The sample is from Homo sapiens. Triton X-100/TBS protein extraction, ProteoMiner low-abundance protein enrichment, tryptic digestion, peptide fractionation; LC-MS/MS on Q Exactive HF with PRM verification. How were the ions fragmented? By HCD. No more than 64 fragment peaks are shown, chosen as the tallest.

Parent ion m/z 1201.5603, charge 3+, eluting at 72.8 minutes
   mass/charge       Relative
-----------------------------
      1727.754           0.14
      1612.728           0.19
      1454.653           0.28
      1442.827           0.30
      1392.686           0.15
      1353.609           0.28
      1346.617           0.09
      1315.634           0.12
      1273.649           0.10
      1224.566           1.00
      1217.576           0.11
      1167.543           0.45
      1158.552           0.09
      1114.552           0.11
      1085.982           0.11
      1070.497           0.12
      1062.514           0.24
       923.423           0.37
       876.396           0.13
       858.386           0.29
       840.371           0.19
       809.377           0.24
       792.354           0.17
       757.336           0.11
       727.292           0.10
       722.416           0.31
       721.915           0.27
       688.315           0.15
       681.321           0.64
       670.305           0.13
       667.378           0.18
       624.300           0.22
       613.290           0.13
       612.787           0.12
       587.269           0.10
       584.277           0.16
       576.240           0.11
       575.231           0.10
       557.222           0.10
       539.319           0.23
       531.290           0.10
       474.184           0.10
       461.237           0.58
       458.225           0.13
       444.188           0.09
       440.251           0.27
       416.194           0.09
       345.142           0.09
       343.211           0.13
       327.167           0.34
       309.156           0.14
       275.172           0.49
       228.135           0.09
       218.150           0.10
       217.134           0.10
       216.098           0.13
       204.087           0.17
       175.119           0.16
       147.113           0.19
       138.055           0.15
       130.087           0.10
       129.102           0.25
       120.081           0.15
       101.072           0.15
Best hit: ISQEETSTPTQLVQGGAFDGTTEGPFNQGYGEGAK as its M+1 isotope 90%
Modifications: none; Elemental formula: C154H233N41O59; Bond coverage: 20 of 34; Species: Homo sapiens; Observed mass: 3601.659 Da (M+1 peak)
Fragment matches:
Imm-Q: 101.072
Imm-F: 120.081
y_1-H2O: 129.102
y_1-NH3: 130.087
y_1: 147.113
int(SQ): 216.098
y_2: 218.150
int(VQ): 228.135
y_3: 275.172
int(PTQ-H2O): 309.156
int(PTQ): 327.167
int(SQE): 345.142
int(GPFN): 416.194
int(PTQL): 440.251
b_4: 458.225
y_5: 461.237
int(SQEE): 474.184
int(PTQLV): 539.319
y_11^2: 584.277
b_5: 587.269
y_12^2: 612.787
y_12^2 iso1: 613.290
y_6: 624.300
int(PTQLVQ): 667.378
b_6-H2O: 670.305
y_7: 681.321
b_6: 688.315
b_7-H2O: 757.336
y_8-NH3: 792.354
y_8: 809.377
b_8-H2O: 858.386
b_8: 876.396
y_9: 923.423
y_10: 1070.497
y_11: 1167.543
y_12: 1224.566
b_12: 1315.634
y_13: 1353.609
y_14: 1454.653
y_16: 1612.728
y_17: 1727.754